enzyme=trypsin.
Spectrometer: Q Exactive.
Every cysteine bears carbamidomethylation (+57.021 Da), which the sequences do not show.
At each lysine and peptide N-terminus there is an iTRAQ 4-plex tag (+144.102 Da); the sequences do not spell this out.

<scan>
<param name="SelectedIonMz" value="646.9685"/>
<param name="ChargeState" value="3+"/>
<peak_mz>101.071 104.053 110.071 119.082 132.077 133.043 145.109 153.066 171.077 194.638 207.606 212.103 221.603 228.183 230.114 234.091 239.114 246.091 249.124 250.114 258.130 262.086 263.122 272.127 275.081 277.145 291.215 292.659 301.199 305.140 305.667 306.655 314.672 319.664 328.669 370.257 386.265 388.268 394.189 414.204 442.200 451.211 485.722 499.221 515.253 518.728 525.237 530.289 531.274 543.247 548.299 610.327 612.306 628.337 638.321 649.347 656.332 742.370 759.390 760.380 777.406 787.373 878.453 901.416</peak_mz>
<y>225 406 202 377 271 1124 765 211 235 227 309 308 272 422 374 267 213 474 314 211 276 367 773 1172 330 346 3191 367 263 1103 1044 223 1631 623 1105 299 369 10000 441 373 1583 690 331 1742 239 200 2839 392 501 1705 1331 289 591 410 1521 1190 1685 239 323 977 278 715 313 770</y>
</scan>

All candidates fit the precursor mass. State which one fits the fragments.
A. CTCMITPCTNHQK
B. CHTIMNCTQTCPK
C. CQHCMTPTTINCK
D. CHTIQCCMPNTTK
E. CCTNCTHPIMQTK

CHTIMNCTQTCPK, candidate B.

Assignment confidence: 99%
Fragment matches:
y2: 388.268
y1: 291.215
b3-H2O: 525.237
b3: 543.247
b4: 656.332
b2: 442.200
b4-H2O: 638.321
y3: 548.299
y4: 649.347
b3^2+: 272.127
C(cam) immonium: 133.043
b4^2+: 328.669
b1: 305.140
y5-NH3: 760.380
b3-H2O^2+: 263.122
b6: 901.416
whole tag: 145.109
b5: 787.373
b6^2+: 451.211
b4-H2O^2+: 319.664
y3-NH3: 531.274
MN internal: 246.091
b5^2+: 394.189
a4: 628.337
M immonium: 104.053
y3-H2O: 530.289
TQ internal: 230.114
a2: 414.204
CT internal: 262.086
a1: 277.145
NC internal: 275.081
y5-H2O: 759.390
y6: 878.453
TQ-H2O internal: 212.103
y2-H2O: 370.257
y5: 777.406
b2^2+: 221.603
CT-CO internal: 234.091
a3: 515.253
y2^2+: 194.638
Q immonium: 101.071
HT internal: 239.114
H immonium: 110.071